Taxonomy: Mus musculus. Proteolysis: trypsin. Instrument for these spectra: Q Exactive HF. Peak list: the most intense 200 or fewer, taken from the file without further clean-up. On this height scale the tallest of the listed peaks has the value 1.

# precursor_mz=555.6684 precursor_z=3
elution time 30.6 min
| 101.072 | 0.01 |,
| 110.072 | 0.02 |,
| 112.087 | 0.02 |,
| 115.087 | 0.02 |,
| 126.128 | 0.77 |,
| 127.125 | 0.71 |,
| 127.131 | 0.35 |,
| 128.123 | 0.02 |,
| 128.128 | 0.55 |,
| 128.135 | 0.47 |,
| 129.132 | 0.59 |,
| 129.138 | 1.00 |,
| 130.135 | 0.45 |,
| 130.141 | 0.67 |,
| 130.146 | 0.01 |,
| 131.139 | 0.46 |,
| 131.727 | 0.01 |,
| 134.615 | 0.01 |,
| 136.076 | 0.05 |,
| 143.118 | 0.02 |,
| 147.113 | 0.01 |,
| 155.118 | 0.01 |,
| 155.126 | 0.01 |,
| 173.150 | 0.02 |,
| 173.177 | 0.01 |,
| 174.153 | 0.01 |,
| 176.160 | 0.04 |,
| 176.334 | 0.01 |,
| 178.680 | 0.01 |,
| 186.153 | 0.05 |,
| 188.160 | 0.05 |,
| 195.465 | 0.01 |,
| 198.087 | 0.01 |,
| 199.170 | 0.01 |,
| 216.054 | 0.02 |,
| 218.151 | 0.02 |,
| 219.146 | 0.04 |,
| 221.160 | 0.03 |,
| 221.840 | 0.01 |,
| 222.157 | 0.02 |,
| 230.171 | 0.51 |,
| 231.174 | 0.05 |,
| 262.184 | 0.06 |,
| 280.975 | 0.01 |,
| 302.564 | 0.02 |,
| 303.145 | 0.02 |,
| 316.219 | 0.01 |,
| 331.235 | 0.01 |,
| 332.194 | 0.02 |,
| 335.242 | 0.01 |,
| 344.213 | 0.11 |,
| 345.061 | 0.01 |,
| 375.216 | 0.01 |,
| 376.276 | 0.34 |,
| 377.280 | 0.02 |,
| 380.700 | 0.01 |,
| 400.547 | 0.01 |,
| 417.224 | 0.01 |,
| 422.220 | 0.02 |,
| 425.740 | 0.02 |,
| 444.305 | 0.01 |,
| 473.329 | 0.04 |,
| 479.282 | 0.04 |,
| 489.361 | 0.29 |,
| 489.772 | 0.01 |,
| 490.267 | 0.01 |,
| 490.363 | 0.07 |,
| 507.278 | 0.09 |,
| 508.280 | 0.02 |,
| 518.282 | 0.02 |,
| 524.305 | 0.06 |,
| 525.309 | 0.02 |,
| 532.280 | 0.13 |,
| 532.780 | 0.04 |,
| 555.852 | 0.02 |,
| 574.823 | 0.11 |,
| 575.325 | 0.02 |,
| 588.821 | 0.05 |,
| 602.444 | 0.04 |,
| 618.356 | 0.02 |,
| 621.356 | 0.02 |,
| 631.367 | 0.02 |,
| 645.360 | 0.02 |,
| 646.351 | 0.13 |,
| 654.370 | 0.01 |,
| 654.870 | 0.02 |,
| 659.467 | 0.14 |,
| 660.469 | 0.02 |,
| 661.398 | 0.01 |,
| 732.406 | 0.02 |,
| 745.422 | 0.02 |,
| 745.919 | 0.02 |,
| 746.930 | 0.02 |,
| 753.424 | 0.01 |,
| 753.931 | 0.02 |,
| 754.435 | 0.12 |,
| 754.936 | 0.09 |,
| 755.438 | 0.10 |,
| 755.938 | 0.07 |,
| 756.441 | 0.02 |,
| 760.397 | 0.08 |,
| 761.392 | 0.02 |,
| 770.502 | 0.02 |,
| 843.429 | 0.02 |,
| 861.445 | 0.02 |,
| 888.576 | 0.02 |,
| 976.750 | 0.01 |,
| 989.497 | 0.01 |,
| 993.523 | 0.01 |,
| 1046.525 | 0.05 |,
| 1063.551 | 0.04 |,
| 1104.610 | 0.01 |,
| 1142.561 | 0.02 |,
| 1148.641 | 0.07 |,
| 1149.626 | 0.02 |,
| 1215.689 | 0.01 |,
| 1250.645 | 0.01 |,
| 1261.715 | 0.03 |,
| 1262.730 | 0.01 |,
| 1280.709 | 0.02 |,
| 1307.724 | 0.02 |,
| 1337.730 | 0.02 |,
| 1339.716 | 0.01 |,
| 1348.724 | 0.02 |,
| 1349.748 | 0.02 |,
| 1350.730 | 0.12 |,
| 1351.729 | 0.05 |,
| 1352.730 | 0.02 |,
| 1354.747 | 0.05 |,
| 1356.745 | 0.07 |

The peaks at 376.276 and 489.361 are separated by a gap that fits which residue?
Gap 113.085: leucine or isoleucine (L/I), residue mass 113.084.

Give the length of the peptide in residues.
It contains 10 residues.

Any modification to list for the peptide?
Yes, modified as follows: a TMT 6/10/11-plex tag on the N-terminus and a TMT 6/10/11-plex tag on K10.

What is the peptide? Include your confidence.
1. (+229.16)-NYRNTQGILK(+229.16) 99%

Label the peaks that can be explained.
129.138 (reporter); 126.128 (reporter); 127.125 (reporter); 130.141 (reporter); 129.132 (reporter); 128.128 (reporter); 230.171 (cleaved tag); 128.135 (reporter); 131.139 (reporter); 130.135 (reporter); 127.131 (reporter); 376.276 (y1); 489.361 (y2); 659.467 (y4); 646.351 (b3-NH3); 532.280 (b7^2+); 344.213 (b1); 507.278 (b2); 760.397 (b4-NH3); 490.363 (y2 13C); 1046.525 (b7-NH3); 136.076 (imm Y); 231.174 (cleaved tag 13C); 588.821 (b8^2+); 602.444 (y3); 479.282 (a2); 1063.551 (b7); 532.780 (b7^2+ 13C); 377.280 (y1 13C); 332.194 (b3^2+); 660.469 (y4 13C); 128.123 (reporter); 112.087 (imm R-NH3); 770.502 (y5-NH3); 888.576 (y6); 645.360 (b9^2+); 508.280 (b2 13C); 861.445 (b5-NH3); 989.497 (b6-NH3); 380.700 (b4-NH3^2+); 130.146 (reporter); 316.219 (a1); 661.398 (y9^2+); 101.072 (imm Q)

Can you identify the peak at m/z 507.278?
The m/z 507.278 peak is b2, meaning the first 2 residues (NY), charge 1+.